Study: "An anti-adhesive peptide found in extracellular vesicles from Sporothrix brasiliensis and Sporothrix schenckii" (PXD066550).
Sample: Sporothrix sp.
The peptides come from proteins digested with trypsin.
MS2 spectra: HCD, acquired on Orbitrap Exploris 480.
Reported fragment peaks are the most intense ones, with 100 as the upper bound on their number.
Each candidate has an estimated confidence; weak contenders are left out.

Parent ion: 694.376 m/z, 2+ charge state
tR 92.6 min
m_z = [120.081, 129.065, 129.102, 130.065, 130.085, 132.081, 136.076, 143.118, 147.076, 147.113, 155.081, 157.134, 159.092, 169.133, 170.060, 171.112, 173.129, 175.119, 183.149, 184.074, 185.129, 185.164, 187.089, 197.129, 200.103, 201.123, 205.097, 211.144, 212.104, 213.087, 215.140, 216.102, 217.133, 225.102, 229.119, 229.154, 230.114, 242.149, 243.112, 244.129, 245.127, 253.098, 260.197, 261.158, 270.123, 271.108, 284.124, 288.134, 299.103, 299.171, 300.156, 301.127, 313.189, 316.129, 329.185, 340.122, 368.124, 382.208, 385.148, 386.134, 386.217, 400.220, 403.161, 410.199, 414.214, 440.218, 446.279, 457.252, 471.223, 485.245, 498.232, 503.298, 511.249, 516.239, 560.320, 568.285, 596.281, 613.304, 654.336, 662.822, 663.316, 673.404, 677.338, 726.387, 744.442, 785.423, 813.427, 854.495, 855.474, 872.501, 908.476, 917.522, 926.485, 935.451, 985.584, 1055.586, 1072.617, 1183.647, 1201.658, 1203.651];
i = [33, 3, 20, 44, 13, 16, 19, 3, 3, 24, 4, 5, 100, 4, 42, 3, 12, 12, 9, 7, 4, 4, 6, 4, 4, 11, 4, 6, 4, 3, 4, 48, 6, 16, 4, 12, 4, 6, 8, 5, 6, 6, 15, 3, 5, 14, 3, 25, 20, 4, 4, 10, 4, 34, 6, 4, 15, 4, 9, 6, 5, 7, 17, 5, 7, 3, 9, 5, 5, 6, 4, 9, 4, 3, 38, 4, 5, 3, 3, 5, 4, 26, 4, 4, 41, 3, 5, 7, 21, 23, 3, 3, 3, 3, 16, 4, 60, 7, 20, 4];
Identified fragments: 147.113 [y1 +K]; 260.197 [y2 +L]; 446.279 [y3 +W]; 503.298 [y4 +G]; 560.320 [y5 +G]; 673.404 [y6 +L]; 744.442 [y7 +A]; 872.501 [y8 +Q]; 985.584 [y9 +L]; 1072.617 [y10 +S]; 1201.658 [y11 +E]; 316.129 [b2 +WE]; 403.161 [b3 +S]; 129.102 [y1-H2O]; 130.085 [y1-NH3]; 855.474 [y8-NH3]; 1055.586 [y10-NH3]; 1183.647 [y11-H2O]; 385.148 [b3-H2O]; 498.232 [b4-H2O]; 288.134 [a2]; 143.118 [internal LG-CO]; 157.134 [internal AL-CO]; 171.112 [internal LG]; 173.129 [internal SL-CO]; 185.129 [internal AL]; 200.103 [internal QA]; 201.123 [internal SL]; 242.149 [internal LQ]; 299.171 [internal ALGG]; 301.127 [internal GGW]; 313.189 [internal LQA]; 400.220 [internal SLQA]; 414.214 [internal LGGW]; 159.092 [W immonium]
Likeliest peptide: WESLQALGGWLK
Estimated confidence: very strong, 99%
Alternatives: none
Molecular formula: C66H98N16O17
Theoretical neutral mass: 1386.7296 Da
Explained intensity: 54%
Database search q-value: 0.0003
Residues the ladder does not order: none